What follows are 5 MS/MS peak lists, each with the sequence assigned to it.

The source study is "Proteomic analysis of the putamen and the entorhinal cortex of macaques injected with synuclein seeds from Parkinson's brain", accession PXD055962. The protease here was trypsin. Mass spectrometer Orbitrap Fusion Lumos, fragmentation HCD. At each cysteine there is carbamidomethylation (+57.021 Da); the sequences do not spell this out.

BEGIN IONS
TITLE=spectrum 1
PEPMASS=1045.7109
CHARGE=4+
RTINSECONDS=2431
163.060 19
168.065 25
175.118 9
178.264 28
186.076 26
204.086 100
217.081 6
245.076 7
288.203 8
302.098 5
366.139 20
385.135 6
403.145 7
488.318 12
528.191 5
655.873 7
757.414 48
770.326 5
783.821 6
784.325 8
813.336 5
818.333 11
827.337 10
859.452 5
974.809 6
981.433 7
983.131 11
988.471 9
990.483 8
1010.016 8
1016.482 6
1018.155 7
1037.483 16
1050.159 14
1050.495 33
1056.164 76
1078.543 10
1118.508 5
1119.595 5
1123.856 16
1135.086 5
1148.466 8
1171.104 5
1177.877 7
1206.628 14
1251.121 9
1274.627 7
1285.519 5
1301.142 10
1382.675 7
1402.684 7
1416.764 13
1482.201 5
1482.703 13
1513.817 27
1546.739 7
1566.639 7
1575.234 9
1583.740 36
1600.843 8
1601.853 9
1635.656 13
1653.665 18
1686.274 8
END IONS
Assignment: DEGTYTCALHHSGHSPPISSQN[+1216.4229]VTVLR
Match confidence: 90%
Other possibilities: none
Peak identities:
m/z 204.086: ox HexNAc
m/z 1056.164: Y1³⁺
m/z 1583.740: Y1²⁺
m/z 186.076: ox HexNAc-H2O
m/z 168.065: ox HexNAc-2H2O
m/z 366.139: ox HexHexNAc
m/z 1653.665: b15
m/z 1123.856: Y2³⁺
m/z 1482.703: Y0²⁺ isotope
m/z 1635.656: b15-H2O
m/z 488.318: y4
m/z 818.333: b15-H2O²⁺
m/z 827.337: b15²⁺
m/z 175.118: y1
m/z 988.471: Y0³⁺
m/z 1148.466: b10
m/z 288.203: y2
m/z 784.325: b14²⁺ isotope
m/z 1566.639: b14
m/z 403.145: b4
m/z 655.873: y12²⁺
m/z 245.076: b2
m/z 1177.877: Y3³⁺
m/z 217.081: a2
m/z 783.821: b14²⁺
m/z 385.135: b4-H2O
m/z 528.191: ox Hex2HexNAc
m/z 1285.519: b11
m/z 1482.201: Y0²⁺
m/z 302.098: b3

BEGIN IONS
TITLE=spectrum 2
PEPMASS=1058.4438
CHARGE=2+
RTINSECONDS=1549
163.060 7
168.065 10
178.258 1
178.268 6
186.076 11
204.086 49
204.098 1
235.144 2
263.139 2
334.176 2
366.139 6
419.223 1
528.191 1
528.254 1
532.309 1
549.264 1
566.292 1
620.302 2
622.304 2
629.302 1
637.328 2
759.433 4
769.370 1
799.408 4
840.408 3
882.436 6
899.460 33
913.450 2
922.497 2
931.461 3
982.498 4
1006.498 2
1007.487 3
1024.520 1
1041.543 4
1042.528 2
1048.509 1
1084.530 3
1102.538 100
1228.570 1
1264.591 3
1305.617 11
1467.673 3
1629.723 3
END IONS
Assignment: YVAFN[+1216.4229]GTK
Match confidence: 90%
Other possibilities: none
Peak identities:
m/z 1102.538: Y1
m/z 204.086: ox HexNAc
m/z 899.460: Y0
m/z 186.076: ox HexNAc-H2O
m/z 1305.617: Y2
m/z 168.065: ox HexNAc-2H2O
m/z 366.139: ox HexHexNAc
m/z 1467.673: Y3
m/z 1629.723: Y4
m/z 235.144: a2
m/z 637.328: y6
m/z 620.302: y6-NH3
m/z 334.176: b3
m/z 263.139: b2
m/z 528.191: ox Hex2HexNAc
m/z 549.264: y5-NH3
m/z 419.223: y4
m/z 566.292: y5

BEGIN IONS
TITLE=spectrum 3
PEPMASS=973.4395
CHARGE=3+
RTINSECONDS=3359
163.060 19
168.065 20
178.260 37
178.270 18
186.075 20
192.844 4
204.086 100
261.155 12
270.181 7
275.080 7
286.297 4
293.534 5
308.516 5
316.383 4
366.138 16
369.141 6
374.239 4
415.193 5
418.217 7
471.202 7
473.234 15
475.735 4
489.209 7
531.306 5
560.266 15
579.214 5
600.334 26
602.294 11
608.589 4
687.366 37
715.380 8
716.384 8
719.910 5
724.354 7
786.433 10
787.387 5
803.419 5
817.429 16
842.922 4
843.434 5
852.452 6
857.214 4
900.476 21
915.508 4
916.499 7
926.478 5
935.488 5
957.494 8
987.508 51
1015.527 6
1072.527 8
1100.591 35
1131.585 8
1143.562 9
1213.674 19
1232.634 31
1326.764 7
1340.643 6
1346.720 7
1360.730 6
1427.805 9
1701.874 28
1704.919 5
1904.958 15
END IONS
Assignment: NCTLLLSNVSPELGGK with an N-glycan of composition HexNAc2Hex5 (+1216.423 Da) (unlocalised)
Match confidence: 90%
Other possibilities: none
Peak identities:
m/z 204.086: ox HexNAc
m/z 987.508: y10
m/z 687.366: y7
m/z 1100.591: y11
m/z 1701.874: Y0
m/z 600.334: y6
m/z 900.476: y9
m/z 168.065: ox HexNAc-2H2O
m/z 186.075: ox HexNAc-H2O
m/z 1213.674: y12
m/z 366.138: ox HexHexNAc
m/z 1904.958: Y1
m/z 261.155: y3
m/z 602.294: b5
m/z 786.433: y8
m/z 1427.805: y14
m/z 715.380: b6
m/z 471.202: b4-H2O
m/z 489.209: b4
m/z 275.080: b2
m/z 1326.764: y13
m/z 1015.527: b9
m/z 374.239: y4

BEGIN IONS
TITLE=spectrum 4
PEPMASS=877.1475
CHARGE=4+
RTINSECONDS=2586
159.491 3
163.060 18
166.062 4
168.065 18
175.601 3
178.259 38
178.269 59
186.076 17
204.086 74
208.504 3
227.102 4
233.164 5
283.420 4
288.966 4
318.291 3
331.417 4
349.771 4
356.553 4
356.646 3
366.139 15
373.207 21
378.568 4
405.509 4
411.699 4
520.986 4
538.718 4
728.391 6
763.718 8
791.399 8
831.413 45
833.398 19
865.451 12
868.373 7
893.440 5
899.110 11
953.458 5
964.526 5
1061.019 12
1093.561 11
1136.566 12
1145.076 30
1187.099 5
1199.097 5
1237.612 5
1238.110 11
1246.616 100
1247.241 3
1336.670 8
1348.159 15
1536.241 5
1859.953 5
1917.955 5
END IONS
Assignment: IFDKN[+1216.4229]STFGSVEVHNLQPEK
Match confidence: 90%
Other possibilities: none
Peak identities:
m/z 1246.616: Y1²⁺
m/z 204.086: ox HexNAc
m/z 831.413: Y1³⁺
m/z 1145.076: Y0²⁺
m/z 373.207: y3
m/z 168.065: ox HexNAc-2H2O
m/z 186.076: ox HexNAc-H2O
m/z 366.139: ox HexHexNAc
m/z 1348.159: Y2²⁺
m/z 865.451: y7
m/z 899.110: Y2³⁺
m/z 1093.561: y9
m/z 1336.670: y12
m/z 763.718: Y0³⁺
m/z 728.391: y6
m/z 893.440: y16²⁺
m/z 964.526: y8
m/z 233.164: a2
m/z 227.102: PE internal

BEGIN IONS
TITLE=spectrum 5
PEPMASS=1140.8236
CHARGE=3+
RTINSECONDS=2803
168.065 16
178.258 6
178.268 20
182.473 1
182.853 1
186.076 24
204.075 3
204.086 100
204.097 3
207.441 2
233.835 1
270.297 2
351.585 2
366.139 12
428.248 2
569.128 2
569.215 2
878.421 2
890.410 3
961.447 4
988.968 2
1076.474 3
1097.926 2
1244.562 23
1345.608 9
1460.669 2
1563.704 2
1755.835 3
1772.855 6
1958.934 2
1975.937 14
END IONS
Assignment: ISNITPADAGTYYCVK carrying about 1648 Da of N-glycan of unsettled composition
Match confidence: 90%
Other possibilities: none
Peak identities:
m/z 204.086: ox HexNAc
m/z 186.076: ox HexNAc-H2O
m/z 1244.562: y11
m/z 168.065: ox HexNAc-2H2O
m/z 1975.937: Y1
m/z 366.139: ox HexHexNAc
m/z 1345.608: y12
m/z 1772.855: Y0
m/z 961.447: y8
m/z 890.410: y7
m/z 1076.474: y9
m/z 428.248: b4